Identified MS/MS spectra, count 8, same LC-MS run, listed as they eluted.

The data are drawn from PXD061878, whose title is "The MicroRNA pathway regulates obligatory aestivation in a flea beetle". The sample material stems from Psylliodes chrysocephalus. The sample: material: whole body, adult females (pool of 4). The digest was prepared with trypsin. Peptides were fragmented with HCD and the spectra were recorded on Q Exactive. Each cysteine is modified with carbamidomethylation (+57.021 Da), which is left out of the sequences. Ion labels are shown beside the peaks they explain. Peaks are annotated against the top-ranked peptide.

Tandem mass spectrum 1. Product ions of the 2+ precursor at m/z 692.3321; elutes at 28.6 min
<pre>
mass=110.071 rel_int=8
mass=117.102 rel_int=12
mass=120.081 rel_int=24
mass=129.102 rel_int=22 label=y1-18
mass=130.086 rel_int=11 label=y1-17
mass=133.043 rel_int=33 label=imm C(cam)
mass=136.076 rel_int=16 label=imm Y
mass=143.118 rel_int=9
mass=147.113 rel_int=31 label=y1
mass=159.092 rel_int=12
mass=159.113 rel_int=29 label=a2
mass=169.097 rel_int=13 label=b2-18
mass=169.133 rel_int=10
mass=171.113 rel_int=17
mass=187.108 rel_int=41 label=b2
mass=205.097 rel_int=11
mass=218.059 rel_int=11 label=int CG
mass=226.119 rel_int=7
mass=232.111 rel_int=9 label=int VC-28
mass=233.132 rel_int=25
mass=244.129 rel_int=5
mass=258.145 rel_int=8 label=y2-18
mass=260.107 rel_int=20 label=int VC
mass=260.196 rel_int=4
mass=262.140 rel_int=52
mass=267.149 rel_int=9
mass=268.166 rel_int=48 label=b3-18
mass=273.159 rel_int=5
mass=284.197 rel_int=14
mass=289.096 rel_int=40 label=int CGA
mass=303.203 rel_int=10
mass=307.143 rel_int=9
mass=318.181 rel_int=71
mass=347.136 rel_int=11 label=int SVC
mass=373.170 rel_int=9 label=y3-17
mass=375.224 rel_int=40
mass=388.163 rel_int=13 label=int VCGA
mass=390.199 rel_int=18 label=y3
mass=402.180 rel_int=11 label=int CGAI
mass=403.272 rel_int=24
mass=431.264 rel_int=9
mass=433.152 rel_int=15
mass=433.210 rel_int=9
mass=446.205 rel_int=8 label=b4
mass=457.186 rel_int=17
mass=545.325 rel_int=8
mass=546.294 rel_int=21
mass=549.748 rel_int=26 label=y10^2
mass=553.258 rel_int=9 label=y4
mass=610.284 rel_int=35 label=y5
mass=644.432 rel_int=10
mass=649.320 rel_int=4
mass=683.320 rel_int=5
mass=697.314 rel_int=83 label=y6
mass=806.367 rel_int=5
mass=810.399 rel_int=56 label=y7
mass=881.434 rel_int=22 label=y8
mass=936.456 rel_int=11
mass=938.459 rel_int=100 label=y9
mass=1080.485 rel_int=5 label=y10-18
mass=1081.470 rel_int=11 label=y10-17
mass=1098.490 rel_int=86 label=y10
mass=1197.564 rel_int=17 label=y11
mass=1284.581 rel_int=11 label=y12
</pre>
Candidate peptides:
  VSVCGAISGYNEK, probability 0.99
Precursor error: -0.3 ppm
Protein: Prostaglandin reductase 1 (PSYICH_LOCUS10898, A0A9P0D6N1)
Taxon: Psylliodes chrysocephalus

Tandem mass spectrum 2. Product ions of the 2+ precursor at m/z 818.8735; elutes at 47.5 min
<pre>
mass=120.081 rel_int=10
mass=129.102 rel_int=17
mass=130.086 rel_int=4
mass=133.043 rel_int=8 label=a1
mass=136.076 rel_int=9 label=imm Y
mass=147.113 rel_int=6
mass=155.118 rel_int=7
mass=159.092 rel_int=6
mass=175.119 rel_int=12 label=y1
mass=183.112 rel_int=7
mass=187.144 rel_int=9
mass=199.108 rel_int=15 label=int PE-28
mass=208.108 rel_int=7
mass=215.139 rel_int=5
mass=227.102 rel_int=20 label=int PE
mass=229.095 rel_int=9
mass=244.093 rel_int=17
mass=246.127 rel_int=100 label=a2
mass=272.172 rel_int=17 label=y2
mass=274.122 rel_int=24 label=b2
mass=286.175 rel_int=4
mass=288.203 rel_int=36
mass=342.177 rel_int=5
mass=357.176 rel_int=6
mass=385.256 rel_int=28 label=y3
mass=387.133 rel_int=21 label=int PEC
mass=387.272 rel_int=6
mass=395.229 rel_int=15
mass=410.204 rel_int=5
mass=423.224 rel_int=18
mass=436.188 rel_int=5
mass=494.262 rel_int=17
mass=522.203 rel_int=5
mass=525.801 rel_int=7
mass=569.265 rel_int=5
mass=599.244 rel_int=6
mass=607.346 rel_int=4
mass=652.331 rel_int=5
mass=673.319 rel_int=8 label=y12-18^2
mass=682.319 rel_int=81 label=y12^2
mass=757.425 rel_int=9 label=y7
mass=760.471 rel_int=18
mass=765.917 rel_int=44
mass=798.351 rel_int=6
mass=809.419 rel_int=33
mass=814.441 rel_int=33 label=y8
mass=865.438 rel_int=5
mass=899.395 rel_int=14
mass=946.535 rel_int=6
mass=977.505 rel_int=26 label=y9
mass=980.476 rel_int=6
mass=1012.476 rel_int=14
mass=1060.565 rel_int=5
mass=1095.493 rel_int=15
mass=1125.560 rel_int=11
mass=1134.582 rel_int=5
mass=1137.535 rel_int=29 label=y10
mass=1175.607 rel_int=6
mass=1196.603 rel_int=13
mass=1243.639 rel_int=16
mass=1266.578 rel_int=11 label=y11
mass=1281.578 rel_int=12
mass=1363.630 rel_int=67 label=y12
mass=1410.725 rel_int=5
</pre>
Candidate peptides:
  CLPECYGGSLDLPR, probability 0.99
Precursor error: -3.7 ppm
Protein: CRAL-TRIO domain-containing protein (PSYICH_LOCUS7329, A0A9P0CSR6)
Taxon: Psylliodes chrysocephalus

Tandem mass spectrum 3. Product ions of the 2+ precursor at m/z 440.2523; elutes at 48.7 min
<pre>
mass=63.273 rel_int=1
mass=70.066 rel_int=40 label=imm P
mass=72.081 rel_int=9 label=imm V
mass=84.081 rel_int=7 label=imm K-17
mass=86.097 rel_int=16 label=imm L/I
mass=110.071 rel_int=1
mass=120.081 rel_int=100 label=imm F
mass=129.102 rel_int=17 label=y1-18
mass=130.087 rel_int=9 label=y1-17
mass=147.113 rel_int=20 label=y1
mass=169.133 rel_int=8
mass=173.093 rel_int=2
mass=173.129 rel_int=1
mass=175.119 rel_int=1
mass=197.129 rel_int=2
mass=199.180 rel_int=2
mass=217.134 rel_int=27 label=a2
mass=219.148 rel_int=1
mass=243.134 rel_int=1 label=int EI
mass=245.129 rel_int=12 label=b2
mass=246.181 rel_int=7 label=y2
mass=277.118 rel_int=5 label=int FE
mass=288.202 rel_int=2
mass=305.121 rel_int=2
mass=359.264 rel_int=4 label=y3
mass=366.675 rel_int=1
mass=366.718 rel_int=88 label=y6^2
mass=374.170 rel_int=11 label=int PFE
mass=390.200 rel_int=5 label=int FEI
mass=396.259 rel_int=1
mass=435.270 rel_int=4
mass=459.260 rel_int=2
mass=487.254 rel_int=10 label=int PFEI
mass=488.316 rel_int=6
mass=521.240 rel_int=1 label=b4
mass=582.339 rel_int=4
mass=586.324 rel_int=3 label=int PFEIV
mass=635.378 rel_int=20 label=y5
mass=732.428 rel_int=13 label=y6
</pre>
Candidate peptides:
  FPFEIVK, probability 0.99
Precursor error: -0.2 ppm

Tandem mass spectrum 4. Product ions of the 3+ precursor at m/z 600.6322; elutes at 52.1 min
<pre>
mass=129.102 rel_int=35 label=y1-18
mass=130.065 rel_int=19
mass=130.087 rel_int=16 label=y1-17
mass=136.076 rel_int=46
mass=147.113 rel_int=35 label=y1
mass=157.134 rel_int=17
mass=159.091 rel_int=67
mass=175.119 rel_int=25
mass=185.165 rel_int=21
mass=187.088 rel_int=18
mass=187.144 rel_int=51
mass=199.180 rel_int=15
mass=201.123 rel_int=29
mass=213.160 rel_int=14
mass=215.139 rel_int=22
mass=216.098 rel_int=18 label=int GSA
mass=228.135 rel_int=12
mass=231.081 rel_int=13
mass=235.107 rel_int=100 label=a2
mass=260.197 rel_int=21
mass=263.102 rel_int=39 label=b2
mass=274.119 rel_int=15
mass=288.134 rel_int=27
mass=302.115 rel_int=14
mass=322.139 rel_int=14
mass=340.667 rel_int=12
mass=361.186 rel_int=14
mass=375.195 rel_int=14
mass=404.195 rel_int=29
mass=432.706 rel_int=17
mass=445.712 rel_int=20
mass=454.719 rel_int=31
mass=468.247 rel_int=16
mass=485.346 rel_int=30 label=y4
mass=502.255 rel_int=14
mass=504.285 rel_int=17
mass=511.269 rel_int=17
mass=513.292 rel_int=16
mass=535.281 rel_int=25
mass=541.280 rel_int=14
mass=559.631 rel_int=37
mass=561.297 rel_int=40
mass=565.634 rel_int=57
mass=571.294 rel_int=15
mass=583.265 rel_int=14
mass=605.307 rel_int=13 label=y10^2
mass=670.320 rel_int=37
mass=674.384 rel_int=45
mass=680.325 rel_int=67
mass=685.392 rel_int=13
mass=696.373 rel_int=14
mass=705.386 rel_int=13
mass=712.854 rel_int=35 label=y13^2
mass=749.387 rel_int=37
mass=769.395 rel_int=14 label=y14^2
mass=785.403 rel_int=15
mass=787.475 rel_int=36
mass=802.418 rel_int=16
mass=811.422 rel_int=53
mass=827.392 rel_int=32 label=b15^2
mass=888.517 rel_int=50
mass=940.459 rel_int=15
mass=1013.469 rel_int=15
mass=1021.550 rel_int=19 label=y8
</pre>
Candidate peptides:
  DFIGSAGMCFTQPLKK, probability 0.90
Precursor error: +0.1 ppm
Protein: Endophilin-A (PSYICH_LOCUS141, A0A9P0CEV9)
Taxon: Psylliodes chrysocephalus

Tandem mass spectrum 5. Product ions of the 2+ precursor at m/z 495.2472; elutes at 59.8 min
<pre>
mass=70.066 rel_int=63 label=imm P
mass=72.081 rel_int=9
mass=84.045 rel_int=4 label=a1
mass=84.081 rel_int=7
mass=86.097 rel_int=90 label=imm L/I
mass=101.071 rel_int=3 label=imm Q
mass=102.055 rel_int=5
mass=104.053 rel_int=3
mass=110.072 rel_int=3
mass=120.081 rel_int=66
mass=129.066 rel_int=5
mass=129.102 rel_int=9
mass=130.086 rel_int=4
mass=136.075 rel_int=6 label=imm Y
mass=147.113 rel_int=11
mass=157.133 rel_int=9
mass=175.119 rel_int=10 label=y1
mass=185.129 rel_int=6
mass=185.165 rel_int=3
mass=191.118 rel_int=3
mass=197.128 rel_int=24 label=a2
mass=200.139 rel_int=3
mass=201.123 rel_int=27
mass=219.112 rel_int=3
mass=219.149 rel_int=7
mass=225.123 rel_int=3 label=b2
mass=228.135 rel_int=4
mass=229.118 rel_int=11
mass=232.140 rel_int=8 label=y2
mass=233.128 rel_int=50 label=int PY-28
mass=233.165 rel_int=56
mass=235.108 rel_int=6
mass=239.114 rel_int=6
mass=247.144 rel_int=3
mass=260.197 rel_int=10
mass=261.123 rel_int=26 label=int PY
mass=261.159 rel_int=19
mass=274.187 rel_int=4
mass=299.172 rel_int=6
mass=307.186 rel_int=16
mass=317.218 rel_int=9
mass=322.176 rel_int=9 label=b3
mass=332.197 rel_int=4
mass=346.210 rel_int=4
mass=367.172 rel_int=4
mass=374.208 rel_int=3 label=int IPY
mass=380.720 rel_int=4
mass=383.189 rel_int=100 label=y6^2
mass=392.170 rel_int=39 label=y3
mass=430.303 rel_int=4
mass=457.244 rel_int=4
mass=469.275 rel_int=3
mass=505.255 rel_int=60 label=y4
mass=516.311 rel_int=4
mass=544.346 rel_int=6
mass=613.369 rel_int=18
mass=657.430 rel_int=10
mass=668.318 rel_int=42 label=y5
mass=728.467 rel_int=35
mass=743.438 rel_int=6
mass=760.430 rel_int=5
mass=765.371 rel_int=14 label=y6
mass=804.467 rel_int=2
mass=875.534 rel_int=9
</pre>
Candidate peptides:
  (-17.03)-QIPYICGR, probability 0.99
Precursor error: -0.2 ppm
Protein: Carboxylic ester hydrolase (PSYICH_LOCUS8688, A0A9P0CQY3)
Taxon: Psylliodes chrysocephalus

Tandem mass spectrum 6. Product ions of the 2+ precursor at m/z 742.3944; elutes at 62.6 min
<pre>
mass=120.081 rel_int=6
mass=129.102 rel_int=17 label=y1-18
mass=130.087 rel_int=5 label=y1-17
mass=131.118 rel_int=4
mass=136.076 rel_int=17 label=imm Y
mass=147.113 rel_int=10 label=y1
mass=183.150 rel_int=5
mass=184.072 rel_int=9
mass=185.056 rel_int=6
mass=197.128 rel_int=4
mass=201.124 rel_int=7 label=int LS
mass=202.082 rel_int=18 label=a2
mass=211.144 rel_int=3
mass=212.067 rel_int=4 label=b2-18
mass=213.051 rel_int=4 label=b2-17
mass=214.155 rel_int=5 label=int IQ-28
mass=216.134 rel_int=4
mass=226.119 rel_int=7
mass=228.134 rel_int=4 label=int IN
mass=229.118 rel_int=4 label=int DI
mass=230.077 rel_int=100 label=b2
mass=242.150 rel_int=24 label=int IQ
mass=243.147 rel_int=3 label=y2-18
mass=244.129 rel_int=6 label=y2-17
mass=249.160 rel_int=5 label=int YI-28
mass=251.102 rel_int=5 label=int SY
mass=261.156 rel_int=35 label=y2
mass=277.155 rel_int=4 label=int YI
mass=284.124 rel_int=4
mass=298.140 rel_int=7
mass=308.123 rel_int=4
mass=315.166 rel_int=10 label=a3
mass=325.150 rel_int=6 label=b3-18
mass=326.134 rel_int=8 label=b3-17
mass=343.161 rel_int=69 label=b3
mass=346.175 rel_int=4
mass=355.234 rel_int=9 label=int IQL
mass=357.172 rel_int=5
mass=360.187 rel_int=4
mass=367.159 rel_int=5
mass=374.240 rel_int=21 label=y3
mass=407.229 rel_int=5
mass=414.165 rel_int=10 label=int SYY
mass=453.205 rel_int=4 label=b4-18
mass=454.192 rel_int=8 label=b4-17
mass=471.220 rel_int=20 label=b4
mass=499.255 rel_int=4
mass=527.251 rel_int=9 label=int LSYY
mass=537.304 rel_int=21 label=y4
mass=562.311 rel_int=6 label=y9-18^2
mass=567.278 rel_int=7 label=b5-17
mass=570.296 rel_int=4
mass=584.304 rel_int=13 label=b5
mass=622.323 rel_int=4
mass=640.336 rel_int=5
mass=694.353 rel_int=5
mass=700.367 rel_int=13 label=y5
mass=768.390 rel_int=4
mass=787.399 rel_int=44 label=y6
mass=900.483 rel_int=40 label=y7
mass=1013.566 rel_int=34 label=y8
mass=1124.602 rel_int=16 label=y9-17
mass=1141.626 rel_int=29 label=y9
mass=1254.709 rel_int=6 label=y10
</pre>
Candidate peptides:
  NDIQLLSYYINK, probability 0.99
Precursor error: +1.6 ppm
Protein: Uncharacterized protein (PSYICH_LOCUS8518, A0A9P0GG61)
Taxon: Psylliodes chrysocephalus

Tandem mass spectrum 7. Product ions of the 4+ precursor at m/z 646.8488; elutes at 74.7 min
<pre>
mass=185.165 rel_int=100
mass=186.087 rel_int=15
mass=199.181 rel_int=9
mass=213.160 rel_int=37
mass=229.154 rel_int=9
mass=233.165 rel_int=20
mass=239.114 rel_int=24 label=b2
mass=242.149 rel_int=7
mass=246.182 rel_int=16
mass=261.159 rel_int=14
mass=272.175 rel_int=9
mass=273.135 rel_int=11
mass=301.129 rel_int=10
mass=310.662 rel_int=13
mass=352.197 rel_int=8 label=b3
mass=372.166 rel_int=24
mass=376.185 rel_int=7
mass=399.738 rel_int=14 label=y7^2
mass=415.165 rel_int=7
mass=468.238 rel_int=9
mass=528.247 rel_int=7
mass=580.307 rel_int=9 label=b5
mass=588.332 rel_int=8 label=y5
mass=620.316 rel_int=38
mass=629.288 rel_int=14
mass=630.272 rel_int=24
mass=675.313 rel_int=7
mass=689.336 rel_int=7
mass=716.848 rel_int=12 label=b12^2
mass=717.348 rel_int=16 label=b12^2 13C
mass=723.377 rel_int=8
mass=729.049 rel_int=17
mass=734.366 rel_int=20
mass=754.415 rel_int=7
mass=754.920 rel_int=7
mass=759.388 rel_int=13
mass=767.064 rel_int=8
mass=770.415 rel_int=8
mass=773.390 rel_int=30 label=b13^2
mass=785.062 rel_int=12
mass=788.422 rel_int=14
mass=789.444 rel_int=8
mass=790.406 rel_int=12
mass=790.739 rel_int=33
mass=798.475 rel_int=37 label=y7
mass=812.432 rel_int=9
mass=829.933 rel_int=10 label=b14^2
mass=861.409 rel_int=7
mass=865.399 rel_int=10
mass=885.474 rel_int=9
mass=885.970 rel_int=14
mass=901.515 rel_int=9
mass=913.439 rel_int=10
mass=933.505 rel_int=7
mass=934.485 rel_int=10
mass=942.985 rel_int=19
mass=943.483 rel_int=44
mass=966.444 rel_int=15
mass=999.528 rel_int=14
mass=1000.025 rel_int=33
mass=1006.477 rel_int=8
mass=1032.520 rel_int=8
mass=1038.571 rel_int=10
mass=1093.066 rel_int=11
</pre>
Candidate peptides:
  THIDILEDFHPNLLQPLQEIAK, probability 0.90
Precursor error: -1.4 ppm
Protein: Uridine 5'-monophosphate synthase (PSYICH_LOCUS11791, A0A9P0GGE8)
Taxon: Psylliodes chrysocephalus

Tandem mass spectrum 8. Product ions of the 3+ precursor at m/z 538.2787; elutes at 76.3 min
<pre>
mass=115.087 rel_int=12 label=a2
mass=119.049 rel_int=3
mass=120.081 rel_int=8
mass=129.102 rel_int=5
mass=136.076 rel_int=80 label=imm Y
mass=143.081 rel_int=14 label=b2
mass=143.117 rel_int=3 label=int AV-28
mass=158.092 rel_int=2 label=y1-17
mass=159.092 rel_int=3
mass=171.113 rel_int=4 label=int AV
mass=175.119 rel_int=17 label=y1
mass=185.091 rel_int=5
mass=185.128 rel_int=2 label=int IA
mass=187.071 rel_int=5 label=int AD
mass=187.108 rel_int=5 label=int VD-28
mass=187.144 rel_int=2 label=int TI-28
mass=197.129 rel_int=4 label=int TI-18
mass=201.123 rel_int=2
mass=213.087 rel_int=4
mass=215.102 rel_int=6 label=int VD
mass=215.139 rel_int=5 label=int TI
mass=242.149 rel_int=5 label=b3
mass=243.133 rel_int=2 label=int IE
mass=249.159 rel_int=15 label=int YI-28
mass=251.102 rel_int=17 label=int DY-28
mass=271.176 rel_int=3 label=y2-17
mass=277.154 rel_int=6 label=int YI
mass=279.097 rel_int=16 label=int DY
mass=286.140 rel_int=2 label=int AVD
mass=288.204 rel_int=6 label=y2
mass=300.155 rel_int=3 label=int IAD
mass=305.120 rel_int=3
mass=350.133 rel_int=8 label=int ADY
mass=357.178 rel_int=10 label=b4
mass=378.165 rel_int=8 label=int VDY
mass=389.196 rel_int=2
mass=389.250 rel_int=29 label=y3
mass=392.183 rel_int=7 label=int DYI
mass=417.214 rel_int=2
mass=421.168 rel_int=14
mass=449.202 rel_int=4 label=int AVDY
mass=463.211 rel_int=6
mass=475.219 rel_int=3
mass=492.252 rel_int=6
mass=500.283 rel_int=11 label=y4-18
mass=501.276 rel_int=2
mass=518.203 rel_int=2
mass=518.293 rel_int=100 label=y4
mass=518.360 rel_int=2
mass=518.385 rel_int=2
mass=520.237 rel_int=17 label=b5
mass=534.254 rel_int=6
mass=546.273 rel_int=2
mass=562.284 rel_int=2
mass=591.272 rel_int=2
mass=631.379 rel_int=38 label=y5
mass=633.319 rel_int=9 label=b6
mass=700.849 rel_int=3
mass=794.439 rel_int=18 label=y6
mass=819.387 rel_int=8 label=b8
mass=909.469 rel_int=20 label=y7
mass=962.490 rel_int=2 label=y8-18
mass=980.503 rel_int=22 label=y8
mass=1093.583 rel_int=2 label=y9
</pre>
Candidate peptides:
  AAVDYIADYIETIR, probability 0.99
Precursor error: -0.1 ppm
Protein: Dopa decarboxylase (PSYICH_LOCUS9323, A0A9P0D2E0)
Taxon: Psylliodes chrysocephalus